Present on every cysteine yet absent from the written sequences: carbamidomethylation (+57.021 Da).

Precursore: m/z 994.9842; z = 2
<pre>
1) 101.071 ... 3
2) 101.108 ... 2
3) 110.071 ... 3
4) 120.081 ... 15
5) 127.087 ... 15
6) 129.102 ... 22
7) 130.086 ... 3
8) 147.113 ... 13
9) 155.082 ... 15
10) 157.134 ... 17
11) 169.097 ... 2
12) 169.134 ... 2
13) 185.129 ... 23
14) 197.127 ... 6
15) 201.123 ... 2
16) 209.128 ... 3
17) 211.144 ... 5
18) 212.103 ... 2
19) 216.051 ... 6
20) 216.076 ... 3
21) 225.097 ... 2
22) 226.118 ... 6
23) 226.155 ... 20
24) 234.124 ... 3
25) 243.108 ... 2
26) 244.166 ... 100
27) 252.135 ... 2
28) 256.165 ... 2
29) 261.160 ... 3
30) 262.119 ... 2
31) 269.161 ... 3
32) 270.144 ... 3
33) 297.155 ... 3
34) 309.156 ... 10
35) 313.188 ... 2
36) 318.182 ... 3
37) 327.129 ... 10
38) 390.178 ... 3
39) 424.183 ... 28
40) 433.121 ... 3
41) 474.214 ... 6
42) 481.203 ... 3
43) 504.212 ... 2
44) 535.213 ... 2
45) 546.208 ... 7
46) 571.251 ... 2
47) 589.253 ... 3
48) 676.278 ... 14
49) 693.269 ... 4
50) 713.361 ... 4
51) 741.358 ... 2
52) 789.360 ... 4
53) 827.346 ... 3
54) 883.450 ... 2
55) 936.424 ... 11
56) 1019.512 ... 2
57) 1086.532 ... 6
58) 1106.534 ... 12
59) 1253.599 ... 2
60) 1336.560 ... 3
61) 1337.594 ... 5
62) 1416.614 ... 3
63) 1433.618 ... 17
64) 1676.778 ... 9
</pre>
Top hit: ALAGPPNDFGLFLSDDDPK - confident, 99%
Modified residues: none
Chemical formula: C90H133N21O30
Mass error: +0.6 ppm
Intensity explained: 76%
Bonds covered: 12 of 18
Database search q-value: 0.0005
Protein: Talin-1 (Tln1, P26039)
Precursor neutral mass: 1987.954 Da
Termini: one end was not made by the enzyme
Peak annotations:
<pre>
1) 101.071 ... 3 "?"
2) 101.108 ... 2 "immonium K"
3) 110.071 ... 3 "?"
4) 120.081 ... 15 "immonium F"
5) 127.087 ... 15 "GP-CO internal"
6) 129.102 ... 22 "y1-H2O"
7) 130.086 ... 3 "y1-NH3"
8) 147.113 ... 13 "y1"
9) 155.082 ... 15 "GP internal"
10) 157.134 ... 17 "a2"
11) 169.097 ... 2 "?"
12) 169.134 ... 2 "?"
13) 185.129 ... 23 "b2"
14) 197.127 ... 6 "?"
15) 201.123 ... 2 "LS internal"
16) 209.128 ... 3 "?"
17) 211.144 ... 5 "?"
18) 212.103 ... 2 "PN internal"
19) 216.051 ... 6 "?"
20) 216.076 ... 3 "?"
21) 225.097 ... 2 "?"
22) 226.118 ... 6 "AGP internal"
23) 226.155 ... 20 "y2-H2O"
24) 234.124 ... 3 "?"
25) 243.108 ... 2 "?"
26) 244.166 ... 100 "y2"
27) 252.135 ... 2 "GPP internal"
28) 256.165 ... 2 "b3"
29) 261.160 ... 3 "LF internal"
30) 262.119 ... 2 "?"
31) 269.161 ... 3 "?"
32) 270.144 ... 3 "?"
33) 297.155 ... 3 "?"
34) 309.156 ... 10 "PPN internal"
35) 313.188 ... 2 "b4"
36) 318.182 ... 3 "FGL internal"
37) 327.129 ... 10 "PND internal"
38) 390.178 ... 3 "?"
39) 424.183 ... 28 "PPND internal"
40) 433.121 ... 3 "SDDD internal"
41) 474.214 ... 6 "y4"
42) 481.203 ... 3 "?"
43) 504.212 ... 2 "?"
44) 535.213 ... 2 "?"
45) 546.208 ... 7 "?"
46) 571.251 ... 2 "PPNDF internal"
47) 589.253 ... 3 "y5"
48) 676.278 ... 14 "y6"
49) 693.269 ... 4 "?"
50) 713.361 ... 4 "?"
51) 741.358 ... 2 "?"
52) 789.360 ... 4 "y7"
53) 827.346 ... 3 "?"
54) 883.450 ... 2 "?"
55) 936.424 ... 11 "y8"
56) 1019.512 ... 2 "?"
57) 1086.532 ... 6 "?"
58) 1106.534 ... 12 "y10"
59) 1253.599 ... 2 "y11"
60) 1336.560 ... 3 "?"
61) 1337.594 ... 5 "?"
62) 1416.614 ... 3 "?"
63) 1433.618 ... 17 "?"
64) 1676.778 ... 9 "y15"
</pre>

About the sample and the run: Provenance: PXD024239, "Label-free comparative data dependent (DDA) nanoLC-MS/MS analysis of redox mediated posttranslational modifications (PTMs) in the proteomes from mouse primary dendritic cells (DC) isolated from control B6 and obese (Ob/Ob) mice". Sample species: Mus musculus. The protein sample was treated with trypsin for digestion. Instrument of acquisition: Q Exactive HF.